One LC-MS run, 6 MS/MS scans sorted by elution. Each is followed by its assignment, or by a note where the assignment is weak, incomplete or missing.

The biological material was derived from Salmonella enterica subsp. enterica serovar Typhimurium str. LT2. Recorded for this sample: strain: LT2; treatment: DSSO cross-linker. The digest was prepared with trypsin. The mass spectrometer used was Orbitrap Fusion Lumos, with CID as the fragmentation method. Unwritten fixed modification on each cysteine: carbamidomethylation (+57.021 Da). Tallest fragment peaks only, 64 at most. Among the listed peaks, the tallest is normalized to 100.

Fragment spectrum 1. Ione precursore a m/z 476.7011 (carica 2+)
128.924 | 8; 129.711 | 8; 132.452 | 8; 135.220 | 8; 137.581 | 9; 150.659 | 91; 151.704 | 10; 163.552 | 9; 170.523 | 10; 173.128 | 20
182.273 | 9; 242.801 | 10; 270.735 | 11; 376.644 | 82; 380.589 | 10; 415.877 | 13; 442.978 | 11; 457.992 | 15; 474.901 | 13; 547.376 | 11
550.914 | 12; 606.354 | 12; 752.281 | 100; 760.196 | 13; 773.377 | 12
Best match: TVCEQCR, probability 0.50; or something unlisted, probability 0.50
Peak identities:
128.924 | 8 = ?; 129.711 | 8 = ?; 132.452 | 8 = ?; 135.220 | 8 = ?; 137.581 | 9 = ?; 150.659 | 91 = ?; 151.704 | 10 = ?; 163.552 | 9 = ?; 170.523 | 10 = ?; 173.128 | 20 = a2+
182.273 | 9 = ?; 242.801 | 10 = ?; 270.735 | 11 = ?; 376.644 | 82 = y5++; 380.589 | 10 = ?; 415.877 | 13 = ?; 442.978 | 11 = ?; 457.992 | 15 = ?; 474.901 | 13 = ?; 547.376 | 11 = ?
550.914 | 12 = ?; 606.354 | 12 = ?; 752.281 | 100 = y5+; 760.196 | 13 = ?; 773.377 | 12 = ?

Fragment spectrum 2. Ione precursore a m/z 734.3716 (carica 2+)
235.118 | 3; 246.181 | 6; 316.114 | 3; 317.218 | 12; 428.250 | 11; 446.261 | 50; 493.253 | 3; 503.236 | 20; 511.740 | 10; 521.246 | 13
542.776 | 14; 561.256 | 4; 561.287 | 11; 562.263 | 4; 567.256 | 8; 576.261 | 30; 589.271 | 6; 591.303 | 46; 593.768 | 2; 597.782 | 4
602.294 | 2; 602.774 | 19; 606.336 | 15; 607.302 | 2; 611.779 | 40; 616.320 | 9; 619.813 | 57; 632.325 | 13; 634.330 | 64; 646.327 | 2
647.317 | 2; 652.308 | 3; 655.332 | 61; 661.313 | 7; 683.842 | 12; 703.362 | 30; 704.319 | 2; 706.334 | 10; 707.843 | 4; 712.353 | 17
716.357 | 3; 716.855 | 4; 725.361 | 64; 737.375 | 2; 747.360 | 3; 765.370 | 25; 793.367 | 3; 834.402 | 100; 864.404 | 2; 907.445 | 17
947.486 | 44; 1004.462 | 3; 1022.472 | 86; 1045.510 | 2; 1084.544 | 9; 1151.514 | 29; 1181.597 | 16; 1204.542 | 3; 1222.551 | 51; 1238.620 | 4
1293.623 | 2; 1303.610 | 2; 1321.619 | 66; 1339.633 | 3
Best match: TGAGPHIMAADEAVK, probability 0.90
Mods: none
Share of listed intensity explained: 94%
Bond coverage: 14 of 14
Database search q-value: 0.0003
Peak identities:
235.118 | 3 = PH internal; 246.181 | 6 = y2+; 316.114 | 3 = ADE internal; 317.218 | 12 = y3+; 428.250 | 11 = y4-H2O+; 446.261 | 50 = y4+; 493.253 | 3 = a6+; 503.236 | 20 = b6-H2O+; 511.740 | 10 = b11++; 521.246 | 13 = b6+
542.776 | 14 = y10++; 561.256 | 4 = ?; 561.287 | 11 = y5+; 562.263 | 4 = ?; 567.256 | 8 = b12-H2O++; 576.261 | 30 = b12++; 589.271 | 6 = ?; 591.303 | 46 = y11++; 593.768 | 2 = ?; 597.782 | 4 = ?
602.294 | 2 = ?; 602.774 | 19 = b13-H2O++; 606.336 | 15 = a7+; 607.302 | 2 = ?; 611.779 | 40 = b13++; 616.320 | 9 = b7-H2O+; 619.813 | 57 = y12++; 632.325 | 13 = y6+; 634.330 | 64 = b7+; 646.327 | 2 = y13-H2O++
647.317 | 2 = ?; 652.308 | 3 = b14-H2O++; 655.332 | 61 = y13++; 661.313 | 7 = b14++; 683.842 | 12 = y14++; 703.362 | 30 = y7+; 704.319 | 2 = ?; 706.334 | 10 = ?; 707.843 | 4 = ?; 712.353 | 17 = ?
716.357 | 3 = ?; 716.855 | 4 = ?; 725.361 | 64 = parent-H2O++; 737.375 | 2 = a8+; 747.360 | 3 = b8-H2O+; 765.370 | 25 = b8+; 793.367 | 3 = ?; 834.402 | 100 = y8+; 864.404 | 2 = ?; 907.445 | 17 = b10+
947.486 | 44 = y9+; 1004.462 | 3 = b11-H2O+; 1022.472 | 86 = b11+; 1045.510 | 2 = ?; 1084.544 | 9 = y10+; 1151.514 | 29 = b12+; 1181.597 | 16 = y11+; 1204.542 | 3 = b13-H2O+; 1222.551 | 51 = b13+; 1238.620 | 4 = y12+
1293.623 | 2 = a14+; 1303.610 | 2 = b14-H2O+; 1321.619 | 66 = b14+; 1339.633 | 3 = ?

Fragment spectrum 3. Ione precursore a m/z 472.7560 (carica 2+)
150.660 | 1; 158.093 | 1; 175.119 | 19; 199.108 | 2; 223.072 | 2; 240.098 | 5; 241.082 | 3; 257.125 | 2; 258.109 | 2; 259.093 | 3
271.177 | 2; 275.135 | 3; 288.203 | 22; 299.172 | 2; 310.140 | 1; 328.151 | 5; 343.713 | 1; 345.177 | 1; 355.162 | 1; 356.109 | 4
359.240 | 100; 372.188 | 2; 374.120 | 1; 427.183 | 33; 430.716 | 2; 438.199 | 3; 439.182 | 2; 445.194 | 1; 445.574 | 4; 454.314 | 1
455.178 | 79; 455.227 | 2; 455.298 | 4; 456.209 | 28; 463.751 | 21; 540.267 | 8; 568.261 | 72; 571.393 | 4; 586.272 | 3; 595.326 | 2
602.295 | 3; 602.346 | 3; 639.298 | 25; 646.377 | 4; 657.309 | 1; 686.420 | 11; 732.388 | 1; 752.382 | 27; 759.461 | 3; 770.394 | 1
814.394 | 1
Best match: EEDVIAIR, probability 0.90
Mods: none
Share of listed intensity explained: 76%
Bond coverage: 5 of 7
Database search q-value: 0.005
Peak identities:
150.660 | 1 = ?; 158.093 | 1 = y1-NH3+; 175.119 | 19 = y1+; 199.108 | 2 = ?; 223.072 | 2 = ?; 240.098 | 5 = ?; 241.082 | 3 = b2-H2O+; 257.125 | 2 = ?; 258.109 | 2 = ?; 259.093 | 3 = b2+
271.177 | 2 = y2-NH3+; 275.135 | 3 = ?; 288.203 | 22 = y2+; 299.172 | 2 = ?; 310.140 | 1 = ?; 328.151 | 5 = ?; 343.713 | 1 = y6++; 345.177 | 1 = ?; 355.162 | 1 = ?; 356.109 | 4 = b3-H2O+
359.240 | 100 = y3+; 372.188 | 2 = ?; 374.120 | 1 = b3+; 427.183 | 33 = ?; 430.716 | 2 = ?; 438.199 | 3 = ?; 439.182 | 2 = ?; 445.194 | 1 = ?; 445.574 | 4 = ?; 454.314 | 1 = y4-H2O+
455.178 | 79 = b4-H2O+; 455.227 | 2 = ?; 455.298 | 4 = y4-NH3+; 456.209 | 28 = ?; 463.751 | 21 = parent-H2O++; 540.267 | 8 = ?; 568.261 | 72 = b5-H2O+; 571.393 | 4 = y5+; 586.272 | 3 = b5+; 595.326 | 2 = ?
602.295 | 3 = ?; 602.346 | 3 = ?; 639.298 | 25 = b6-H2O+; 646.377 | 4 = ?; 657.309 | 1 = b6+; 686.420 | 11 = y6+; 732.388 | 1 = ?; 752.382 | 27 = b7-H2O+; 759.461 | 3 = ?; 770.394 | 1 = b7+
814.394 | 1 = ?

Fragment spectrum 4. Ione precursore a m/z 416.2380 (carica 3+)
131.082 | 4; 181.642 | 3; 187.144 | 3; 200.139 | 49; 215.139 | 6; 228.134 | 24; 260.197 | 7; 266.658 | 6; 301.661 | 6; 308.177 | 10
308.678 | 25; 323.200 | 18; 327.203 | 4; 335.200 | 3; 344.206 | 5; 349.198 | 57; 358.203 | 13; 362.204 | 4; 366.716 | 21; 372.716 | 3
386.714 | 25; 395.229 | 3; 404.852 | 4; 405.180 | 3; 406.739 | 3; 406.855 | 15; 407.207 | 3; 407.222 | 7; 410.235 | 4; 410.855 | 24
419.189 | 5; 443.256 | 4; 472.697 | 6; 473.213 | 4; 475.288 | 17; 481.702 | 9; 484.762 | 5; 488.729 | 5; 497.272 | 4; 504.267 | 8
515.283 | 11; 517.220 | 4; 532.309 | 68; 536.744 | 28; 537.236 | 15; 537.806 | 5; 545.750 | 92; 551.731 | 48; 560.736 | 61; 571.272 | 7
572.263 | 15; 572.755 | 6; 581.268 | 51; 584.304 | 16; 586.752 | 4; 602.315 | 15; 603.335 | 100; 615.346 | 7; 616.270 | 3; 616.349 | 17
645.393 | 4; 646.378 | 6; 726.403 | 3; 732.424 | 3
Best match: LSGSGISIGIQSK, probability 0.90
Mods: none
Share of listed intensity explained: 20%
Bond coverage: 5 of 12
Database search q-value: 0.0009
Peak identities:
131.082 | 4 = ?; 181.642 | 3 = ?; 187.144 | 3 = ?; 200.139 | 49 = ?; 215.139 | 6 = ?; 228.134 | 24 = ?; 260.197 | 7 = ?; 266.658 | 6 = y5++; 301.661 | 6 = ?; 308.177 | 10 = ?
308.678 | 25 = ?; 323.200 | 18 = y6++; 327.203 | 4 = ?; 335.200 | 3 = ?; 344.206 | 5 = ?; 349.198 | 57 = ?; 358.203 | 13 = y7-NH3++; 362.204 | 4 = y3+; 366.716 | 21 = y7++; 372.716 | 3 = ?
386.714 | 25 = ?; 395.229 | 3 = ?; 404.852 | 4 = ?; 405.180 | 3 = ?; 406.739 | 3 = ?; 406.855 | 15 = ?; 407.207 | 3 = ?; 407.222 | 7 = ?; 410.235 | 4 = parent-H2O+++; 410.855 | 24 = ?
419.189 | 5 = ?; 443.256 | 4 = y9-NH3++; 472.697 | 6 = ?; 473.213 | 4 = ?; 475.288 | 17 = y4+; 481.702 | 9 = ?; 484.762 | 5 = ?; 488.729 | 5 = ?; 497.272 | 4 = b6-H2O+; 504.267 | 8 = ?
515.283 | 11 = b6+; 517.220 | 4 = ?; 532.309 | 68 = y5+; 536.744 | 28 = ?; 537.236 | 15 = ?; 537.806 | 5 = ?; 545.750 | 92 = ?; 551.731 | 48 = ?; 560.736 | 61 = ?; 571.272 | 7 = ?
572.263 | 15 = ?; 572.755 | 6 = ?; 581.268 | 51 = ?; 584.304 | 16 = b7-H2O+; 586.752 | 4 = ?; 602.315 | 15 = b7+; 603.335 | 100 = ?; 615.346 | 7 = ?; 616.270 | 3 = ?; 616.349 | 17 = ?
645.393 | 4 = y6+; 646.378 | 6 = ?; 726.403 | 3 = ?; 732.424 | 3 = y7+

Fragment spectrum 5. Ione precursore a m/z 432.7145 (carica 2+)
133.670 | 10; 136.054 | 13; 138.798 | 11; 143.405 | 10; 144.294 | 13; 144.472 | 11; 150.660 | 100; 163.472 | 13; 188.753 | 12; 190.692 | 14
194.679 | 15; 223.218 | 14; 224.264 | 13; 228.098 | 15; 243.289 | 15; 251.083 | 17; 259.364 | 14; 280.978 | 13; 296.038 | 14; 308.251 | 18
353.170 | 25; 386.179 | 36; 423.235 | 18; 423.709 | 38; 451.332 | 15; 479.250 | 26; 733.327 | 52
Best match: NDRPSYI, probability 0.80; or something unlisted, probability 0.20
Peak identities:
133.670 | 10 = ?; 136.054 | 13 = ?; 138.798 | 11 = ?; 143.405 | 10 = ?; 144.294 | 13 = ?; 144.472 | 11 = ?; 150.660 | 100 = ?; 163.472 | 13 = ?; 188.753 | 12 = ?; 190.692 | 14 = ?
194.679 | 15 = ?; 223.218 | 14 = ?; 224.264 | 13 = ?; 228.098 | 15 = ?; 243.289 | 15 = ?; 251.083 | 17 = ?; 259.364 | 14 = ?; 280.978 | 13 = ?; 296.038 | 14 = ?; 308.251 | 18 = ?
353.170 | 25 = ?; 386.179 | 36 = b3+; 423.235 | 18 = ?; 423.709 | 38 = parent-H2O++; 451.332 | 15 = ?; 479.250 | 26 = y4+; 733.327 | 52 = b6+

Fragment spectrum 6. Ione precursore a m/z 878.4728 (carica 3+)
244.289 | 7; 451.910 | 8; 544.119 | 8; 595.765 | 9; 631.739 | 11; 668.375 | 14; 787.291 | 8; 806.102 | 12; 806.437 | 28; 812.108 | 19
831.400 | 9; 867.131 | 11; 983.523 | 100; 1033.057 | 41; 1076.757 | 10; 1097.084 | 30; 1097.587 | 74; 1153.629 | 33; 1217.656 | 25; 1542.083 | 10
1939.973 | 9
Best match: AQQLQVPVVVSIVDAHGTETVTWR, probability 0.60; or something unlisted, probability 0.40
Peak identities:
244.289 | 7 = ?; 451.910 | 8 = ?; 544.119 | 8 = ?; 595.765 | 9 = ?; 631.739 | 11 = ?; 668.375 | 14 = b6+; 787.291 | 8 = ?; 806.102 | 12 = ?; 806.437 | 28 = ?; 812.108 | 19 = y22+++
831.400 | 9 = ?; 867.131 | 11 = ?; 983.523 | 100 = y18++; 1033.057 | 41 = y19++; 1076.757 | 10 = ?; 1097.084 | 30 = y20++; 1097.587 | 74 = y20++ M+1; 1153.629 | 33 = y21++; 1217.656 | 25 = y22++; 1542.083 | 10 = ?
1939.973 | 9 = ?